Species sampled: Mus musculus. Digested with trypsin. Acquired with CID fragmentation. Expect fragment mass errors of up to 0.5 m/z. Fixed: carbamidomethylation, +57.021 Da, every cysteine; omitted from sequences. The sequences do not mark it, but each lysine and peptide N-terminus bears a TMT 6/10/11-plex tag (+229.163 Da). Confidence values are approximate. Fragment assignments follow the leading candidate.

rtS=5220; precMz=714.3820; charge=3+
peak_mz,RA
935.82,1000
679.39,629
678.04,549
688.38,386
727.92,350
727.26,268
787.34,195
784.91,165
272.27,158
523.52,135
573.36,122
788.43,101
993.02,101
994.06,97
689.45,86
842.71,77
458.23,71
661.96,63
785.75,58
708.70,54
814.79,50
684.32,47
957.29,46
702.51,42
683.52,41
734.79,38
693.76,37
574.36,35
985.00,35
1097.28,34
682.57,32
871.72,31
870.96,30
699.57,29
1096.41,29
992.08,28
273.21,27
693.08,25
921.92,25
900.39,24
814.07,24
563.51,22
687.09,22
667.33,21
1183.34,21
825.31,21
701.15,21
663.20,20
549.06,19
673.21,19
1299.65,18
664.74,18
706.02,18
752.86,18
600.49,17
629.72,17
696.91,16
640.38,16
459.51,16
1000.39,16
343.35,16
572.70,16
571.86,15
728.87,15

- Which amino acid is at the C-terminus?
  Arginine, written R.

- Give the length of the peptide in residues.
  14 amino acid residues.

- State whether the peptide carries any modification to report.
  None.

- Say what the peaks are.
  272.27 [y_2], 787.34 [y_6], 1096.41 [y_9], 727.26 [y_10++], 784.91 [y_11++], 842.71 [y_12++], 458.23 [b_2], 573.36 [b_3], 688.38 [b_4], 523.52 [b_5++], 678.04 [b_8++], 814.79 [b_10++], 870.96 [b_11++], 935.82 [b_12++], 574.36 [b_3 isotope], 689.45 [b_4 isotope], 788.43 [y_6 isotope]

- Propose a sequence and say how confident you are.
  LDDDKPPDICLEPR
Confidence: 0.99